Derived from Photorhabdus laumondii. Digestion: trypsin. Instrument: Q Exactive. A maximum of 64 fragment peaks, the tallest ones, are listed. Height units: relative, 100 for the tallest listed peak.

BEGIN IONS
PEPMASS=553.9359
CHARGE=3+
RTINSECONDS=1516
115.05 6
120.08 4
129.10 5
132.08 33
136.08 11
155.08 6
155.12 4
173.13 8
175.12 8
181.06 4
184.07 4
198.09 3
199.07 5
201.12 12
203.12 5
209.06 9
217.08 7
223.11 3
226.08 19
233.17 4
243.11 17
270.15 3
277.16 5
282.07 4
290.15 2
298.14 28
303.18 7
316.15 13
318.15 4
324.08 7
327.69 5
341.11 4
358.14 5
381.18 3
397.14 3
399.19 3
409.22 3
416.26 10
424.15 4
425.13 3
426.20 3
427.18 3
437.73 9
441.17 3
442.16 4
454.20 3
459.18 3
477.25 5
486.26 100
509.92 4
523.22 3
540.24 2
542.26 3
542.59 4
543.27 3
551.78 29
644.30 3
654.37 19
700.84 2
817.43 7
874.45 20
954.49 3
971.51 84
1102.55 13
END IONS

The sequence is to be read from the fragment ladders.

The precursor appears at m/z 553.9359 with charge 3+; its neutral mass is 1658.786 Da.

With water plus a proton (19.018) as the starting point, the y ladder from the C-terminus reads:
y1 175.12: +156.10 = R
y2 303.18: +128.06 = Q
y3 416.26: +113.08 = L/I
y5 654.37: +238.11 = a gap that may be H + T (this step gives no order)
y6 817.43: +163.06 = Y
y7 874.45: +57.02 = G
y8 971.51: +97.06 = P
y9 1102.55: +131.04 = M
Interval from the last y ion to the full peptide (MH+): 557.24 = a stretch that the mass alone does not identify

The b ladder begins at 1.007 (a proton) and is read from the N-terminus:
b2 243.11: +242.10 = a gap that may be N + Q (this step gives no order)
b3 358.14: +115.03 = D
b4 459.18: +101.04 = T

The complement of y 1102.55 lies 99.07 from b 459.18: V

Reading, N- to C-terminus: [242.10]DTVMPGY[238.11]LQR (unresolved stretches are given as masses). Read L as L or I.

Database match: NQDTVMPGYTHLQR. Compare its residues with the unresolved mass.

242.10 = NQ (calculated 242.102)
238.11 = TH (calculated 238.107)
The whole peptide comes to 1658.783 Da, against 1658.786 measured.

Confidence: 99%
Peaks accounted for: 136.08 immonium Y; 155.08 int(PG); 173.13 int(TV-CO); 175.12 y1; 199.07 int(DT-H2O); 201.12 int(TV); 217.08 int(DT); 226.08 b2-NH3; 243.11 b2; 277.16 y4^2; 298.14 int(DTV-H2O); 303.18 y2; 316.15 int(DTV); 318.15 int(PGY); 327.69 y5^2; 341.11 b3-NH3; 358.14 b3; 409.22 y6^2; 416.26 y3; 437.73 y7^2; 441.17 b4-H2O; 442.16 b4-NH3; 459.18 b4; 477.25 y8-H2O^2; 486.26 y8^2; 540.24 b5-H2O; 543.27 y9-NH3^2; 551.78 y9^2; 654.37 y5; 700.84 y12-NH3^2; 817.43 y6; 874.45 y7; 954.49 y8-NH3; 971.51 y8; 1102.55 y9